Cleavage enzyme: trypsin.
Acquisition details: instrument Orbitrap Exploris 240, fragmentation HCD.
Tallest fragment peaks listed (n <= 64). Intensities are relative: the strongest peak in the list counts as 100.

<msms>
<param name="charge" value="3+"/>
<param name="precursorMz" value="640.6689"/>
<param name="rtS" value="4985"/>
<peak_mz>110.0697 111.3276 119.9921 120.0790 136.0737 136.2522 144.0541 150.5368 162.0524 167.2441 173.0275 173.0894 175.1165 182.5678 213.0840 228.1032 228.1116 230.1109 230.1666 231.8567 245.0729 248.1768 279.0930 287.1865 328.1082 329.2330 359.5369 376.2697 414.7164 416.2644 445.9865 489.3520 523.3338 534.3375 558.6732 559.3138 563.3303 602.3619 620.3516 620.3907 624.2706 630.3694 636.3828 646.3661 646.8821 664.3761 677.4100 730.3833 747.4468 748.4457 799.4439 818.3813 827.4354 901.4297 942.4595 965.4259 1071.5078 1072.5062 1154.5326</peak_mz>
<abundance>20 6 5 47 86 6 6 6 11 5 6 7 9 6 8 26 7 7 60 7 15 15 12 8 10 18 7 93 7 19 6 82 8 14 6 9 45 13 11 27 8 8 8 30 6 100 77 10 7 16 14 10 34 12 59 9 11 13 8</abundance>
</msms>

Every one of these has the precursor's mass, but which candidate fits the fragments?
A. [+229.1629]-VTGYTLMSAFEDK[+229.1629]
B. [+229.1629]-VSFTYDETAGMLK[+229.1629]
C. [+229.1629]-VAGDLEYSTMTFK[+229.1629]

Final answer: B, [+229.1629]-VSFTYDETAGMLK[+229.1629].

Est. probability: 99%
What each peak is: 376.2697 = y1 +K[+229.1629] | 489.3520 = y2 +L | 620.3907 = y3 +M | 677.4100 = y4 +G | 748.4457 = y5 +A | 329.2330 = b1 +[+229.1629]-V | 416.2644 = b2 +S | 563.3303 = b3 +F | 664.3761 = b4 +T | 827.4354 = b5 +Y | 942.4595 = b6 +D | 1071.5078 = b7 +E | 646.3661 = b4-H2O | 1154.5326 = b8-H2O | 636.3828 = a4 | 799.4439 = a5 | 173.0894 = TA internal | 230.1109 = TAG internal | 245.0729 = DE internal | 279.0930 = YD internal | 120.0790 = immonium F | 136.0737 = immonium Y | 230.1666 = intact tag | 1072.5062 = b7 M+1